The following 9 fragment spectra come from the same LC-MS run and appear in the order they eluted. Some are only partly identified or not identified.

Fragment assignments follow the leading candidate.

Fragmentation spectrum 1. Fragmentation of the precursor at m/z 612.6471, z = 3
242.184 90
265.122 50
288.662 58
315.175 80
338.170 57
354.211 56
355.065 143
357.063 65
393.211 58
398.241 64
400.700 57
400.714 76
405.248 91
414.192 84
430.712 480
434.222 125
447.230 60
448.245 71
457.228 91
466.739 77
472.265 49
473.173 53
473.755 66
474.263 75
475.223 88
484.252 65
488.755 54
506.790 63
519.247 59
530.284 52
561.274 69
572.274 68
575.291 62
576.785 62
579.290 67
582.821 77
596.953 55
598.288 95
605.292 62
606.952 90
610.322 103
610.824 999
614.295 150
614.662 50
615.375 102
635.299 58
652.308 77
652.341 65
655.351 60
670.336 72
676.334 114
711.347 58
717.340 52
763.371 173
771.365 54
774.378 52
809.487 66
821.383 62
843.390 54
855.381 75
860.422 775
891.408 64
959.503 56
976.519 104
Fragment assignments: 242.184 b2; 315.175 y3-H2O; 400.714 b7-H2O++; 405.248 b3; 430.712 y8++; 447.230 y4; 457.228 y9-H2O++; 488.755 b9++; 575.291 y5; 676.334 y6; 763.371 y7; 843.390 y8-NH3; 860.422 y8; 976.519 b9
First choice: LKYPSTQSAPSTQNSAR
P(correct): 0.90

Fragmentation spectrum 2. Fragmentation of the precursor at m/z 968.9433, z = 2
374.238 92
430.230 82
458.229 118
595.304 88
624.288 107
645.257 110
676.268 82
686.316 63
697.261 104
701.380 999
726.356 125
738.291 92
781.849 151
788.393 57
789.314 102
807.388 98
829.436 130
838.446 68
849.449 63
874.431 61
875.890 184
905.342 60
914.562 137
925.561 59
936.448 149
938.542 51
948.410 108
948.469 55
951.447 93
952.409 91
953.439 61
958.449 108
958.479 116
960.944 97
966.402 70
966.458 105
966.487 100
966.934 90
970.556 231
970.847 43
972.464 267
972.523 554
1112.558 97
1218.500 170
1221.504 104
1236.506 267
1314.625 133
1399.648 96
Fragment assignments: 374.238 y3; 458.229 b5-H2O; 701.380 y6; 738.291 b7; 781.849 y14++; 829.436 y7; 875.890 y16++; 1112.558 y10; 1218.500 b12-H2O; 1236.506 b12; 1314.625 y12
First choice: SVTSTM(+15.99)DSPDAQPTELNK
P(correct): 0.90

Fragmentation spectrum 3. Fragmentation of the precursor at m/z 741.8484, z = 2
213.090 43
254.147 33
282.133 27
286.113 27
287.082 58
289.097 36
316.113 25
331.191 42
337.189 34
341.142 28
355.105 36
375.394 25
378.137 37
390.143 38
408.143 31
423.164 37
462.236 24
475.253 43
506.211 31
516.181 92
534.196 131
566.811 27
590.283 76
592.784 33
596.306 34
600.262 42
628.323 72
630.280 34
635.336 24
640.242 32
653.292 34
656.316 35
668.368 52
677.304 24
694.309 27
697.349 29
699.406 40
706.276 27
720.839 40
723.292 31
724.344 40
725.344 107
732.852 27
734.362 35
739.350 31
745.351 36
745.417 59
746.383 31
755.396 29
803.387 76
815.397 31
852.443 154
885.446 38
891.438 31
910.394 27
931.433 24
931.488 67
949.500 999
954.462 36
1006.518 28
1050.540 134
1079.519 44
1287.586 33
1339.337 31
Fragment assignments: 287.082 b3-H2O; 289.097 int(C(+57.02)Q); 390.143 int(C(+57.02)QT); 475.253 y9++; 516.181 b5-H2O; 534.196 b5; 668.368 y6; 732.852 prec-H2O++; 755.396 y7; 852.443 y8; 931.488 y9-H2O; 949.500 y9; 1050.540 y10
First choice: GSC(+57.02)QTPPSSSSLFK
P(correct): 0.90

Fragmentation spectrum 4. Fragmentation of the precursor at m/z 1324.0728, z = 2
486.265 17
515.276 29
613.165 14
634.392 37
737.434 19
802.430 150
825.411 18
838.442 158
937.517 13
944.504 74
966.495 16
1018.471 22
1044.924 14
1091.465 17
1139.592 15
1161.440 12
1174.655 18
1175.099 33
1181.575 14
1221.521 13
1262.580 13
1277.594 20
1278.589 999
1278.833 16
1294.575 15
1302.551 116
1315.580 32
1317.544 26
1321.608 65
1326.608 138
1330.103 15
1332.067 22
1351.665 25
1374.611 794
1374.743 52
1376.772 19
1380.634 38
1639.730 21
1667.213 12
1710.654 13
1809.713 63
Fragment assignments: 486.265 y6; 838.442 y10; 937.517 y11; 1181.575 y13; 1278.589 y14-H2O; 1315.580 prec-NH3++; 1710.654 b18; 1809.713 b19
First choice: M(+15.99)YQGGEAGGPAAGGMDEDVPPSAGGAGPK
P(correct): 0.35
Also possible: MYQGGEAGGPAAGGM(+15.99)DEDVPPSAGGAGPK (0.25); anything else (0.40)
The peaks do not settle the modification site.

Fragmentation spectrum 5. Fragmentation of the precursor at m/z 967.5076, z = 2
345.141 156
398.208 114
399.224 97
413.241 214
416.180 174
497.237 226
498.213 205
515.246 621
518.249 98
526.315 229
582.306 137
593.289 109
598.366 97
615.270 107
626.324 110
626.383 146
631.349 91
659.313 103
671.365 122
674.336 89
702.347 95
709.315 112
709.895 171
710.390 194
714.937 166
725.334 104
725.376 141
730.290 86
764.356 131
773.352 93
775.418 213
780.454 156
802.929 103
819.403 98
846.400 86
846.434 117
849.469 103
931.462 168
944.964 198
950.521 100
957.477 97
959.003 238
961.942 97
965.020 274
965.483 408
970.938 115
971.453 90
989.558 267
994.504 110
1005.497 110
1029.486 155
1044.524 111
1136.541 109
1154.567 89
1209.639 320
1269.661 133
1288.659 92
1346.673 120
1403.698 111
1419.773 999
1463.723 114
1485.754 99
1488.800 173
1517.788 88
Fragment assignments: 345.141 int(TEN); 399.224 int(IIDG); 416.180 int(TENA); 497.237 b5-H2O; 498.213 b5-NH3; 515.246 b5; 710.390 y13++; 725.376 b7; 775.418 y7; 802.929 y15++; 959.003 prec-NH3++; 989.558 y9; 1029.486 b10-NH3; 1209.639 y11; 1419.773 y13; 1485.754 b14-NH3
First choice: VTENAPLGYTIETIIDGK
P(correct): 0.90

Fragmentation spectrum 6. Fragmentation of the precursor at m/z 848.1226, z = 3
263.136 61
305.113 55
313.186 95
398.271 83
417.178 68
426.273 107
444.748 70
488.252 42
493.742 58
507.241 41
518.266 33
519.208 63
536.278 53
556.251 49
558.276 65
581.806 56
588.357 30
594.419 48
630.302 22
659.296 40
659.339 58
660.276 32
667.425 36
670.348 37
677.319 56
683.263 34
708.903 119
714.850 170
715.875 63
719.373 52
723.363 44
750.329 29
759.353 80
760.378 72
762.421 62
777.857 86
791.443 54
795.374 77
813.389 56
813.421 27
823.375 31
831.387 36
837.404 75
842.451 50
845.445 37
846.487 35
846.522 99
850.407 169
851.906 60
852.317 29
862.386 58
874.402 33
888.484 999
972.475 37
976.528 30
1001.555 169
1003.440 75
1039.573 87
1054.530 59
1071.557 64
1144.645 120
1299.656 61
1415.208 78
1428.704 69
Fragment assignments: 313.186 b3; 426.273 b4; 444.748 y8++; 791.443 y7; 842.451 prec-NH3+++; 888.484 y8; 972.475 b9; 1001.555 y9; 1054.530 b10-NH3; 1071.557 b10; 1299.656 b12; 1428.704 b13
First choice: VVNIPNSM(+15.99)TVLDELLPISIEMAK
P(correct): 0.90

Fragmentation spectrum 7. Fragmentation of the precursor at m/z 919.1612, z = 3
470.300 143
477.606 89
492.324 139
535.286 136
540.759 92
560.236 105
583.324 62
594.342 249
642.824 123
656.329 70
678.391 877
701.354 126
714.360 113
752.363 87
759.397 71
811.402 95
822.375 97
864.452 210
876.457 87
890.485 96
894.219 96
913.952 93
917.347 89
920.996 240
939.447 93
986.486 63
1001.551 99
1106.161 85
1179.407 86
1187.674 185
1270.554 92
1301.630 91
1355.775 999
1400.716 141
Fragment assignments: 594.342 y10++; 678.391 y12++; 864.452 y7; 1187.674 y10; 1301.630 b12; 1355.775 y12; 1400.716 b13
First choice: VGQMLSIQDESLVPAPILNALEYVR
P(correct): 0.60
Also possible: anything else (0.40)

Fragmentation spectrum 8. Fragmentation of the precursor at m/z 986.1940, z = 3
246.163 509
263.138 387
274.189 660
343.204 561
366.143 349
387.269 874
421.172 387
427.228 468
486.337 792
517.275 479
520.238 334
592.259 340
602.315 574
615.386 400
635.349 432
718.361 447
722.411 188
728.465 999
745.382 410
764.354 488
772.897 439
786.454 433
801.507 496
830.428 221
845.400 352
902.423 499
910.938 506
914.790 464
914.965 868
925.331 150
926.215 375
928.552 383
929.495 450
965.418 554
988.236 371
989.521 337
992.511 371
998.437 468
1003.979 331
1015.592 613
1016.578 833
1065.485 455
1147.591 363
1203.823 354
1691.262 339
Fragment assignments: 274.189 y2; 387.269 y3; 486.337 y4; 615.386 y5; 728.465 y6; 772.897 b17++; 914.965 b20++; 928.552 y8; 1015.592 y9
First choice: SSGYSVSGGLHGVGLSVVNALSEALEVIVR
P(correct): 0.90

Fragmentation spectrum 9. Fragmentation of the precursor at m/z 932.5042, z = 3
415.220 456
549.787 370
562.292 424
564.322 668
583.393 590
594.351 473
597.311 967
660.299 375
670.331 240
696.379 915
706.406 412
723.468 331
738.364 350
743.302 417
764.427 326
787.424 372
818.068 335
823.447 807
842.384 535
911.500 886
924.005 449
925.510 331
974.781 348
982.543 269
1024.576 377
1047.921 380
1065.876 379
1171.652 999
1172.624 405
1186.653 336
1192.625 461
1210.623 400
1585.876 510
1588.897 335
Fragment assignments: 564.322 y4; 764.427 y6; 911.500 y7; 1024.576 y8; 1171.652 y9; 1192.625 b12-H2O; 1210.623 b12; 1585.876 y13
First choice: QPDGVTDLGLTLPGFLFLFSLFIER
P(correct): 0.90

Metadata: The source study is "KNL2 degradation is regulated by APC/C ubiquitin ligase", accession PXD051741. Sample organism: Arabidopsis thaliana. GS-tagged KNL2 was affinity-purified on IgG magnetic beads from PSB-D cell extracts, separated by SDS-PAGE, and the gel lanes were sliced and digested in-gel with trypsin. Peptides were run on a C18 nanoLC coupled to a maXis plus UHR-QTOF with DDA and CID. Experimental condition: extract: IgG bead affinity purification, in-gel tryptic digest. The peptides come from proteins digested with trypsin. Spectra from maXis.